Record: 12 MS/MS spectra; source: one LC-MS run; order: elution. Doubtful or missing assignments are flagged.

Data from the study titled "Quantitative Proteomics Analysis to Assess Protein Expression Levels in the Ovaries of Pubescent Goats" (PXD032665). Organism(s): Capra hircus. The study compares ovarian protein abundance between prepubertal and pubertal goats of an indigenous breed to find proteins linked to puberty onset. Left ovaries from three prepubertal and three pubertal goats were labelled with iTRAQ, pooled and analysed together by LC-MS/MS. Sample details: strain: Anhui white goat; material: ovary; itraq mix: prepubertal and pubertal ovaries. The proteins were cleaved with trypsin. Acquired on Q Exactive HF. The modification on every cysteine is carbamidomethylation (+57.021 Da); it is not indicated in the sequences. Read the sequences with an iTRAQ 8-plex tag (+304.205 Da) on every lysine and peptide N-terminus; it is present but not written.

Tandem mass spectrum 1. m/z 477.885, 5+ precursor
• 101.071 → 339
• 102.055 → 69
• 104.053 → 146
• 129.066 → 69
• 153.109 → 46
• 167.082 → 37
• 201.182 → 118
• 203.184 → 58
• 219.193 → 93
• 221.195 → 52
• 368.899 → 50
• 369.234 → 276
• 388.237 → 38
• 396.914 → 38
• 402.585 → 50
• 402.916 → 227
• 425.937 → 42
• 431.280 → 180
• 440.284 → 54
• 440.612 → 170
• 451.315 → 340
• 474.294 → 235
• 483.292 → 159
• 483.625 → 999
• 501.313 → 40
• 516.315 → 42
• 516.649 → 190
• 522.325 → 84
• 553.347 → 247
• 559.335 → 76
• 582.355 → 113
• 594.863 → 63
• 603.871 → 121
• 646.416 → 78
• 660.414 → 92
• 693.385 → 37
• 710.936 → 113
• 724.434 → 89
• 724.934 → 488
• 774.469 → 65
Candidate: RKPDTIEVQQMK (prob. 99%)
Mods: only the fixed ones
Marked peaks: imm(Q) (101.071), imm(E) (102.055), imm(M) (104.053), b4³⁺ (369.234), b5³⁺ (402.916), b6³⁺ (440.612), y1 (451.315), b7³⁺ (483.625), b8³⁺ (516.649), b4²⁺ (553.347), b9³⁺ (559.335), y2 (582.355), b5-H2O²⁺ (594.863), b5²⁺ (603.871), b6²⁺ (660.414), y3-NH3 (693.385), b7²⁺ (724.934), b8²⁺ (774.469)

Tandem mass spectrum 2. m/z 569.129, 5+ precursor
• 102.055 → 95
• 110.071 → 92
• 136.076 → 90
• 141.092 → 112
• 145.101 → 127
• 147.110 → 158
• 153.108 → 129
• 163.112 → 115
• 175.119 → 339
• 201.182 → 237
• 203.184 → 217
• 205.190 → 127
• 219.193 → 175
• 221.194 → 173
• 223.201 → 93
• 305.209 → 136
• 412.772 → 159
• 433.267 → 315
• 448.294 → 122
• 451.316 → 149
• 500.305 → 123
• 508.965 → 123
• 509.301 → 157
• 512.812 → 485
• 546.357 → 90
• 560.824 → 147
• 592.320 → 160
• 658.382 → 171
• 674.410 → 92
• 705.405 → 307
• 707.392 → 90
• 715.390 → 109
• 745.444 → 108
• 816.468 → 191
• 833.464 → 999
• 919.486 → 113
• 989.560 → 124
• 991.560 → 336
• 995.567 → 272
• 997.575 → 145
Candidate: SKAELM[+15.9949]EISEDKTK (prob. 90%)
Mods: oxidation on M6
Protein match: La ribonucleoprotein (SSB, A0A452FPL3)
Marked peaks: imm(E) (102.055), intact tag (305.209), b2²⁺ (412.772), b3²⁺ (448.294), y1 (451.316), b4²⁺ (512.812), y6²⁺ (658.382), b7²⁺ (707.392)

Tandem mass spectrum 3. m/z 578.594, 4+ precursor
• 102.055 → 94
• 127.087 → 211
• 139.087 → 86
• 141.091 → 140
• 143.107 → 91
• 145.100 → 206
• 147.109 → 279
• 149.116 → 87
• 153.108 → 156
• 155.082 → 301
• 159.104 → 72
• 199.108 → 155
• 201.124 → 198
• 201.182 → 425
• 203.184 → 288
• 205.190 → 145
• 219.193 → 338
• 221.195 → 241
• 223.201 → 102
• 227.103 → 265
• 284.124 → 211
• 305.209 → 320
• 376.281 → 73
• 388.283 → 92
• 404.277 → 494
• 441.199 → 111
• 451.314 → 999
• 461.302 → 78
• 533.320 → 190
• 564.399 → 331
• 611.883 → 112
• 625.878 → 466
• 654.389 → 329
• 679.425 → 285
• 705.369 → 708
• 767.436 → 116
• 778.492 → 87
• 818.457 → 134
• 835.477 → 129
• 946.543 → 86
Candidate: VEGDLKGPEVDIK (prob. 95%); else VEGDLKAPDVDIK (prob. 5%)
The evidence is split between these peptides.
Mods: only the fixed ones
Marked peaks under the best match: imm(E) (102.055), GP-CO internal (127.087), GP internal (155.082), PE-CO internal (199.108), PE internal (227.103), GPE internal (284.124), intact tag (305.209), a1 (376.281), b1 (404.277), PEVD internal (441.199), y1 (451.314), b2 (533.320), y2 (564.399), b6²⁺ (625.878), b7²⁺ (654.389), y3 (679.425), b4 (705.369), b9²⁺ (767.436), y4 (778.492), b5 (818.457)

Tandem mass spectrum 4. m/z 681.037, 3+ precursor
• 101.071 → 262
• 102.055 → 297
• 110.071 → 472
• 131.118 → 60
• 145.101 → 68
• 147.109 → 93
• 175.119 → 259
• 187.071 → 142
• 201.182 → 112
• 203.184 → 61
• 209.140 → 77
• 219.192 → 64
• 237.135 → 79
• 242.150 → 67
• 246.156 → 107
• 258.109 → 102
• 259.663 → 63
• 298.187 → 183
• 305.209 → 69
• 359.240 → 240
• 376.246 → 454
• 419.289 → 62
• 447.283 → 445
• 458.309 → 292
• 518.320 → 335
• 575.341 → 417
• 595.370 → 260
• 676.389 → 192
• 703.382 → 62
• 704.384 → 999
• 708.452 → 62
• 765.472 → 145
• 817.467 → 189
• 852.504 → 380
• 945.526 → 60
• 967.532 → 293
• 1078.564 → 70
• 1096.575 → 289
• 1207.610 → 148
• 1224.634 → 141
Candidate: AAAGELQEDSGLHVLAR (prob. 99%)
Mods: only the fixed ones
Protein match: EF-hand domain family member D2 (EFHD2, A0A452EMK0)
Marked peaks: imm(Q) (101.071), imm(E) (102.055), imm(H) (110.071), y1 (175.119), GE internal (187.071), HV-CO internal (209.140), HV internal (237.135), LQ internal (242.150), y2 (246.156), QE internal (258.109), y5²⁺ (298.187), y3 (359.240), b1 (376.246), a2 (419.289), b2 (447.283), y4 (458.309), b3 (518.320), b4 (575.341), y5 (595.370), a5 (676.389), b5 (704.384), y6 (708.452), y7 (765.472), b6 (817.467), y8 (852.504), b7 (945.526), y9 (967.532), y10-H2O (1078.564), y10 (1096.575), y11-NH3 (1207.610), y11 (1224.634)

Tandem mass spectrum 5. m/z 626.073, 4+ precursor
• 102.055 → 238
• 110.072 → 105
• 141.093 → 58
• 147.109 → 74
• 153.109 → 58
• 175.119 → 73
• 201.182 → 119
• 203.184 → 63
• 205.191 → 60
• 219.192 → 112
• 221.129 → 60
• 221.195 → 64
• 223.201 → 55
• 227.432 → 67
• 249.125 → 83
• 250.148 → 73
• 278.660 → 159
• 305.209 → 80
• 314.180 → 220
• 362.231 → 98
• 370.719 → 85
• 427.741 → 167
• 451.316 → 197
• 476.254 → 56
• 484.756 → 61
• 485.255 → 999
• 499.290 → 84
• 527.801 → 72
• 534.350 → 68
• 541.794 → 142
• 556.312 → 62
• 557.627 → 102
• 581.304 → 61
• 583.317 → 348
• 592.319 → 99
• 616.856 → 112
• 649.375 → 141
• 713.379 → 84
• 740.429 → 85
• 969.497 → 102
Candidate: GHGAINDLTFTEEVDM[+15.9949]K (prob. 99%)
Mods: oxidation on M16
Marked peaks: imm(E) (102.055), imm(H) (110.072), b2²⁺ (250.148), b3²⁺ (278.660), intact tag (305.209), b4²⁺ (314.180), b1 (362.231), b5²⁺ (370.719), b6²⁺ (427.741), y1 (451.316), b7-H2O²⁺ (476.254), b7²⁺ (485.255), b2 (499.290), y2-CH4SO (534.350), b8²⁺ (541.794), b3 (556.312), b9-H2O²⁺ (583.317), b9²⁺ (592.319), y3-CH4SO (649.375), y3 (713.379), b5 (740.429), b7 (969.497)

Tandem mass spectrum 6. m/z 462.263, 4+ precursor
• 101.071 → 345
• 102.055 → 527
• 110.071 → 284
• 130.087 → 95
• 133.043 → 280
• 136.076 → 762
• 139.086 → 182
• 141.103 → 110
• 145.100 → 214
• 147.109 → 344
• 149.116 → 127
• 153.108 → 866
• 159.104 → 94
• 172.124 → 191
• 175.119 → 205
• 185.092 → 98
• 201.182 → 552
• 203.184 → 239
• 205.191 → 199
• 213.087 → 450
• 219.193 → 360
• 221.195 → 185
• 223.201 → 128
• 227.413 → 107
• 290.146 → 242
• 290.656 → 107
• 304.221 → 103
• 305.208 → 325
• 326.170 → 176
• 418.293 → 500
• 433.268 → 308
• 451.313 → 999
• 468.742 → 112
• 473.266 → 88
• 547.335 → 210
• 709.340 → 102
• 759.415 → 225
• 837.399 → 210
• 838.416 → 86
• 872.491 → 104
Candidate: QM[+15.9949]EQVAQFLK (prob. 90%)
Mods: oxidation on M2
Marked peaks: imm(Q) (101.071), imm(E) (102.055), b1 (433.268), y1 (451.313), b3 (709.340), b4 (837.399)

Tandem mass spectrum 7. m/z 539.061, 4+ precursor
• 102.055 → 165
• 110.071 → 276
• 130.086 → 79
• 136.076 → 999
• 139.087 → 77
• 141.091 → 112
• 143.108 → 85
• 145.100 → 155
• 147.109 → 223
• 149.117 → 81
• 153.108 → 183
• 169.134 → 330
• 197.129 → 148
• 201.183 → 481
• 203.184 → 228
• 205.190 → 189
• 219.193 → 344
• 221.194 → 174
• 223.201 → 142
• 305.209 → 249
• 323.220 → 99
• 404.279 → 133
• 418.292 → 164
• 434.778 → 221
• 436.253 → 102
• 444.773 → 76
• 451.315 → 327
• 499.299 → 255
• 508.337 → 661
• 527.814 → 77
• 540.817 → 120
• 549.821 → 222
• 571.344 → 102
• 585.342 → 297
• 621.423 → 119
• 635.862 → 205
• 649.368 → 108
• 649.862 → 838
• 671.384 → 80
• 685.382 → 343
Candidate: MKETAEAYLGK (prob. 99%)
Mods: only the fixed ones
Protein match: Endoplasmic reticulum chaperone BIP (HSPA5, A0A8C2RB60)
Marked peaks: imm(E) (102.055), imm(Y) (136.076), intact tag (305.209), b2²⁺ (434.778), b1 (436.253), y1 (451.315), b3²⁺ (499.299), y2 (508.337), b4-H2O²⁺ (540.817), b4²⁺ (549.821), b5²⁺ (585.342), y3 (621.423), b6²⁺ (649.862), b7²⁺ (685.382)

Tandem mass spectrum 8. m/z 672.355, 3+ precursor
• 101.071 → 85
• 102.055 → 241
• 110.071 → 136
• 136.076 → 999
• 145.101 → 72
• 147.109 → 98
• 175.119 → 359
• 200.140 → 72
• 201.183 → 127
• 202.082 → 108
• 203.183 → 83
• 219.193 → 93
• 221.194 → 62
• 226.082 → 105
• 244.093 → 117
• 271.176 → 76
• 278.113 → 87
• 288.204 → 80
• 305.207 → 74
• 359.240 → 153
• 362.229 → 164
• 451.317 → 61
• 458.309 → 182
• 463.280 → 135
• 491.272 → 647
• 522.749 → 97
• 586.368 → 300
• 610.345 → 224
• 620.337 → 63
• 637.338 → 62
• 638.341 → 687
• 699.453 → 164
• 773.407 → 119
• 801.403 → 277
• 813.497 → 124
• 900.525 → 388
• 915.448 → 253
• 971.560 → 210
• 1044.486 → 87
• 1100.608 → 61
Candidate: GEFYNEASNLQVAIR (prob. 99%)
Mods: only the fixed ones
Protein match: NADH dehydrogenase [ubiquinone] flavoprotein 1, mitochondrial (NDUFV1, A0A8C2RPN0)
Marked peaks: imm(Q) (101.071), imm(E) (102.055), imm(Y) (136.076), y1 (175.119), SN internal (202.082), NE-H2O internal (226.082), NE internal (244.093), y2-NH3 (271.176), YN internal (278.113), y2 (288.204), y3 (359.240), b1 (362.229), y4 (458.309), a2 (463.280), b2 (491.272), y5 (586.368), a3 (610.345), b3-H2O (620.337), b3 (638.341), y6 (699.453), a4 (773.407), b4 (801.403), y7 (813.497), y8 (900.525), b5 (915.448), y9 (971.560), b6 (1044.486), y10 (1100.608)

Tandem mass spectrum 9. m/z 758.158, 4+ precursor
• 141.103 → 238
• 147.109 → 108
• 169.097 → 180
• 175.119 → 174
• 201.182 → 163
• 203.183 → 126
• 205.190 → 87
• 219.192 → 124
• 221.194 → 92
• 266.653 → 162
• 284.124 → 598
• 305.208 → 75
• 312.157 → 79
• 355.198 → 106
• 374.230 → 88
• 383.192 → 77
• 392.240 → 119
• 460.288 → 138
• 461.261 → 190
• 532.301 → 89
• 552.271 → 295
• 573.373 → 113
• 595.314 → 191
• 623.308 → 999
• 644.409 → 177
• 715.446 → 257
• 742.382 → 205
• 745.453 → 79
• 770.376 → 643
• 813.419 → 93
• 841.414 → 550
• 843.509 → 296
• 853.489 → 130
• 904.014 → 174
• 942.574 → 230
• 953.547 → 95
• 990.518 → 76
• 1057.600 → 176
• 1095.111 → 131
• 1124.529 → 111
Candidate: SCAFAPADVTSEKDVQAALTLAR (prob. 99%)
Mods: only the fixed ones
Protein match: 3-hydroxyacyl-CoA dehydrogenase type-2 (HSD17B10, A0A452F0G2)
Marked peaks: AP-CO internal (141.103), AP internal (169.097), y1 (175.119), PAD internal (284.124), PADV internal (383.192), b1 (392.240), y4 (460.288), b2 (552.271), y5 (573.373), a3 (595.314), b3 (623.308), y6 (644.409), y7 (715.446), a4 (742.382), y11²⁺ (745.453), b4 (770.376), a5 (813.419), b5 (841.414), y8 (843.509), y13²⁺ (853.489), y14²⁺ (904.014), y9 (942.574), y15²⁺ (953.547), y10 (1057.600), y18²⁺ (1095.111), b8 (1124.529)

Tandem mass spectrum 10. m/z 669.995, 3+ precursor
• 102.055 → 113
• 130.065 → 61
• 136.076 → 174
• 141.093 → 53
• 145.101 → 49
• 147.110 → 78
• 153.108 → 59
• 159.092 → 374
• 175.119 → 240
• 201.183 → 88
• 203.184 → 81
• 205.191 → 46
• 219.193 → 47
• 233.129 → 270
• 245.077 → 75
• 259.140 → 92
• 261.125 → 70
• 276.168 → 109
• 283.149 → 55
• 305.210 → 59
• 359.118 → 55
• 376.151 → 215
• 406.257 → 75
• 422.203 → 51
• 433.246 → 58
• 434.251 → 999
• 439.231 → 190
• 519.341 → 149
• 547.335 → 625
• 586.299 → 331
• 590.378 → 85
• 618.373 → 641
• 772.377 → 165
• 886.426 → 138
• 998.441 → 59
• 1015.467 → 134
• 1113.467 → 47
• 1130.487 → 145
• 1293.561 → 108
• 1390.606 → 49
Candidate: ELAPYDENWFYTR (prob. 99%)
Mods: only the fixed ones
Marked peaks: imm(E) (102.055), imm(Y) (136.076), imm(W) (159.092), y1 (175.119), PY-CO internal (233.129), DE internal (245.077), y2-NH3 (259.140), PY internal (261.125), y2 (276.168), DEN internal (359.118), PYD internal (376.151), a1 (406.257), y3-NH3 (422.203), b1 (434.251), y3 (439.231), a2 (519.341), b2 (547.335), y4 (586.299), a3 (590.378), b3 (618.373), y5 (772.377), y6 (886.426), y7-NH3 (998.441), y7 (1015.467), y8-NH3 (1113.467), y8 (1130.487), y9 (1293.561), y10 (1390.606)

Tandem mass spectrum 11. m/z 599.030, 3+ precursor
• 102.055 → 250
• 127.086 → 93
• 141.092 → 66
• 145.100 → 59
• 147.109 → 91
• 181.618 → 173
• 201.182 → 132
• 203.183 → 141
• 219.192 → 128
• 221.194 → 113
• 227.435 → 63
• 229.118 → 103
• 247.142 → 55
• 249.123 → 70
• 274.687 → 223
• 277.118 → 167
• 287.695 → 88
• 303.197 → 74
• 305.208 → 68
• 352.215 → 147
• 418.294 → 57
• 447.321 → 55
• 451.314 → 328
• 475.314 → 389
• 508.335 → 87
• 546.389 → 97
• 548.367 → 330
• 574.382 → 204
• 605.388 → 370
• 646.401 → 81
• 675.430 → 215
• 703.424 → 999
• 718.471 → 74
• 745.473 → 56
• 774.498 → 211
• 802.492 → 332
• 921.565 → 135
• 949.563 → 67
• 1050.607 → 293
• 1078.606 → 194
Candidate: VAVVTGANTGIGK (prob. 90%)
Mods: only the fixed ones
Protein match: NADP-retinol dehydrogenase (RDH11, A0A452FCU3)
Marked peaks: intact tag (305.208), a2 (447.321), y1 (451.314), b2 (475.314), y2 (508.335), a3 (546.389), b3 (574.382), b5 (774.498)

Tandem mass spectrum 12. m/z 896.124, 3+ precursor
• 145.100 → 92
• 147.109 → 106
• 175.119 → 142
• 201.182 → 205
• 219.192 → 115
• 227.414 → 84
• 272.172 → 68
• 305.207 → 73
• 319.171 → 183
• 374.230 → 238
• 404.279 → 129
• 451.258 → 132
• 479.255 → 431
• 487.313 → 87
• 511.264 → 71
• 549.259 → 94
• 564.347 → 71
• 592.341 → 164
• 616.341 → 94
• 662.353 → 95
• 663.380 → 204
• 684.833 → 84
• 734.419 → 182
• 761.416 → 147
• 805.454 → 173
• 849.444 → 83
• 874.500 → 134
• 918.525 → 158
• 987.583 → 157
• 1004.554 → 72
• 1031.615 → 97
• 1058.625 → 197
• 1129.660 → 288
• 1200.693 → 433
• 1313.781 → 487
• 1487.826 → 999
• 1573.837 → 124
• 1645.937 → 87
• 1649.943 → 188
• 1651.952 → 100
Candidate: VAMQDATAQMAM[+15.9949]LQFISSGLPR (prob. 55%); else VAMQDATAQM[+15.9949]AMLQFISSGLPR (prob. 35%)
Positional isomers that this scan does not fully resolve.
Marked peaks under the best match: y1 (175.119), y2 (272.172), b1 (404.279), y6 (616.341), b4 (734.419), b5 (849.444), y9 (1004.554)